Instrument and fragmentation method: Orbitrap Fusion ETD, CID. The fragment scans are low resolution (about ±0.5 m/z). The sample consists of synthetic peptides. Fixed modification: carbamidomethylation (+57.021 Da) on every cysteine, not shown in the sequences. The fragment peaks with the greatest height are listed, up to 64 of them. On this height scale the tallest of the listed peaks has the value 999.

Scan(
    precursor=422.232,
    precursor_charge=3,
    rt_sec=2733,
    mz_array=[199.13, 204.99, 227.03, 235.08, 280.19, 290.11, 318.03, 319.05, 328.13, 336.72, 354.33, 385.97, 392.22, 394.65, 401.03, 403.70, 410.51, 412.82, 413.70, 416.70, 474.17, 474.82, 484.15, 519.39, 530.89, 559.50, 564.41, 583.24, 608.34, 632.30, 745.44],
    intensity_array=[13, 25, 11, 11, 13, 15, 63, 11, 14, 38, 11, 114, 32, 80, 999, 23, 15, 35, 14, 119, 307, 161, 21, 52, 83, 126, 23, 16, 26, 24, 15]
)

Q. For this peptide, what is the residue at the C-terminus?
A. Arginine, R.

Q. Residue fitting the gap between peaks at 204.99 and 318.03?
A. The peaks are 113.04 apart, matching leucine or isoleucine (L/I) with residue mass 113.08.

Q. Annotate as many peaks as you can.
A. 336.72 [y5^2], 401.03 [y6^2], 474.17 [y7^2], 530.89 [y8^2], 204.99 [b2], 318.03 [b3], 559.50 [y9^2 or y4]

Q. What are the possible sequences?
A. M[Oxidation]GIFQLLRDR 99%

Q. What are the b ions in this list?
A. b2 and b3.

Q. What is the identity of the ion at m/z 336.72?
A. What appears at m/z 336.72 is y5^2, namely the last 5 residues (LLRDR), charge 2+.

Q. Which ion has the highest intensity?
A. Ion y6^2 is the peak at m/z 401.03: the last 6 residues (QLLRDR), charge 2+.

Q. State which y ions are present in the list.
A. y5, y6, y7 and y8.